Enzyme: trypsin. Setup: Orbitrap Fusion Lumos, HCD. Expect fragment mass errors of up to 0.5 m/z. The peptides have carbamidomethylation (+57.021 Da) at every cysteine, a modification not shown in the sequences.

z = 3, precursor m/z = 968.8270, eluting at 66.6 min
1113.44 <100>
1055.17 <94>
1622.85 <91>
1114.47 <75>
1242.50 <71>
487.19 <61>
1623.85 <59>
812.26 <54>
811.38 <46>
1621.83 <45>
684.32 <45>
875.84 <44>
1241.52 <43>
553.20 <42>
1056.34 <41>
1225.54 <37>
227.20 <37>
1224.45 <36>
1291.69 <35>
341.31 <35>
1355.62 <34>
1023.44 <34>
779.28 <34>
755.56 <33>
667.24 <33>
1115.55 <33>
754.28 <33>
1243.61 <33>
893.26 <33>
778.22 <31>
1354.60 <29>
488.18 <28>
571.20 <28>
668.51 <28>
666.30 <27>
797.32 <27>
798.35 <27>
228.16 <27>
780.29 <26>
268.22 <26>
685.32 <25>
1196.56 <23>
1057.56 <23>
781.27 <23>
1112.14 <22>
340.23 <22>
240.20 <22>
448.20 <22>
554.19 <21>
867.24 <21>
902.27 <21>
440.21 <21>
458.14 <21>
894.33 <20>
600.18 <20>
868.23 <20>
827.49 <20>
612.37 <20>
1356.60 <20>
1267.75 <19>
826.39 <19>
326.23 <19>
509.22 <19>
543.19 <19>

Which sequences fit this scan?
ETLNLLLPEIM[+15.9949]PGLIQGYDNSESSVR
Confidence: 99%
Competing matches: none

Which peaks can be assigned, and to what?
b_4-H2O at 440.21 | y_4 at 448.20 | b_4 at 458.14 | a_5 at 543.19 | b_5 at 571.20 | b_6-H2O at 666.30 | b_6 at 684.32 | b_6 M+1 at 685.32 | y_7 at 778.22 | b_7 at 797.32 | y_15^2 at 811.38 | y_8 at 893.26 | y_8 M+1 at 894.33 | b_9 at 1023.44 | b_20-H2O^2 at 1112.14 | y_10 at 1113.44 | y_10 M+1 at 1114.47 | y_22^2 or y_11-NH3 at 1224.45 | y_11 at 1241.52 | y_12 at 1354.60 | y_15 at 1621.83

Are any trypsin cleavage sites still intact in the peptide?
It has none.